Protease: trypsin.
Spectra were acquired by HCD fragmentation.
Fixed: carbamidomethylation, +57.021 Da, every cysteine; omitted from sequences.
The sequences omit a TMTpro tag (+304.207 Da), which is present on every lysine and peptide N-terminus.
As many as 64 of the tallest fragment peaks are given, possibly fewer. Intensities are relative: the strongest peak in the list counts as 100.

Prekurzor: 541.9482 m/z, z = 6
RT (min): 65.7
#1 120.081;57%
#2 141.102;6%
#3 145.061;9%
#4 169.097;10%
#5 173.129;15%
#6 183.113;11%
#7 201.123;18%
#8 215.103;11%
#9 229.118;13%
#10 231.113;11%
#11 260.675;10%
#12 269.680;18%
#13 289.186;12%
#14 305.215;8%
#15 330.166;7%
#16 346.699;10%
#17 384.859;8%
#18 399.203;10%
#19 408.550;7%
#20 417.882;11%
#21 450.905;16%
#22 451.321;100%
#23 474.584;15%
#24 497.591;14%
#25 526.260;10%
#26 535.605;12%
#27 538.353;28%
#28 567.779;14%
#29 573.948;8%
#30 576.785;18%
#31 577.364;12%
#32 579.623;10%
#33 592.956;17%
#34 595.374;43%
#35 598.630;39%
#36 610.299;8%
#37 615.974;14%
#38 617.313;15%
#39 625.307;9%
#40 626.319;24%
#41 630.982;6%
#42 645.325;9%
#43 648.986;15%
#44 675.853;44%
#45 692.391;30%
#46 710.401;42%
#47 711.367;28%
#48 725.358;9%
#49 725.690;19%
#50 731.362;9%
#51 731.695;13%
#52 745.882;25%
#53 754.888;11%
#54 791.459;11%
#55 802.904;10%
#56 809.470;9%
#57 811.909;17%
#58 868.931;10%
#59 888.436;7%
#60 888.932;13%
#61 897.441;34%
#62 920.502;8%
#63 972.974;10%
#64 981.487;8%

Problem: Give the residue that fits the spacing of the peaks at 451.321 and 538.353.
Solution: Gap: 87.032 | Match: serine (S) | Residue mass: 87.032

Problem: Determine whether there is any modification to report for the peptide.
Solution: None.

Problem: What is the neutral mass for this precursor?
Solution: It comes to 3245.646 Da, via (m/z − 1.00728) × 6.

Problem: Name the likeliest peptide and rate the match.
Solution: LHDEDHTVVASNNGPAFTVEVDGSK, secure

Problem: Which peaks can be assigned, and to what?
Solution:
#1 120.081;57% immonium F
#2 141.102;6% int. PA-CO
#3 145.061;9% int. GS
#4 169.097;10% int. PA
#5 173.129;15% int. TV-CO
#6 183.113;11% int. TV-H2O
#7 201.123;18% int. TV
#8 215.103;11% int. VD
#9 229.118;13% int. VE
#10 231.113;11% unassigned
#11 260.675;10% y2-H2O^2
#12 269.680;18% y2^2
#13 289.186;12% y3-H2O^2
#14 305.215;8% intact tag
#15 330.166;7% int. TVE
#16 346.699;10% y4-H2O^2
#17 384.859;8% b7^3
#18 399.203;10% unassigned
#19 408.550;7% unassigned
#20 417.882;11% b8^3
#21 450.905;16% b9^3
#22 451.321;100% y1
#23 474.584;15% b10^3
#24 497.591;14% unassigned
#25 526.260;10% b6^2
#26 535.605;12% unassigned
#27 538.353;28% y2
#28 567.779;14% b7-H2O^2
#29 573.948;8% unassigned
#30 576.785;18% b7^2
#31 577.364;12% y3-H2O
#32 579.623;10% b13^3
#33 592.956;17% unassigned
#34 595.374;43% y3
#35 598.630;39% b14^3
#36 610.299;8% unassigned
#37 615.974;14% unassigned
#38 617.313;15% b8-H2O^2
#39 625.307;9% unassigned
#40 626.319;24% b8^2
#41 630.982;6% b15^3
#42 645.325;9% int. PAFTVE
#43 648.986;15% unassigned
#44 675.853;44% b9^2
#45 692.391;30% y4-H2O
#46 710.401;42% y4
#47 711.367;28% b10^2
#48 725.358;9% unassigned
#49 725.690;19% unassigned
#50 731.362;9% unassigned
#51 731.695;13% unassigned
#52 745.882;25% b11-H2O^2
#53 754.888;11% b11^2
#54 791.459;11% y5-H2O
#55 802.904;10% b12-H2O^2
#56 809.470;9% y5
#57 811.909;17% b12^2
#58 868.931;10% b13^2
#59 888.436;7% b14-H2O^2
#60 888.932;13% b14-NH3^2
#61 897.441;34% b14^2
#62 920.502;8% y6-H2O
#63 972.974;10% b16-NH3^2
#64 981.487;8% b16^2

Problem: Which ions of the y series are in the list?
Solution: y1, y2, y3, y4 and y5.

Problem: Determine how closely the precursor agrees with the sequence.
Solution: The computed m/z is 541.9481; the error is therefore +0.2 ppm.

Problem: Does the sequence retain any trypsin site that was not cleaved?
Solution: It has none.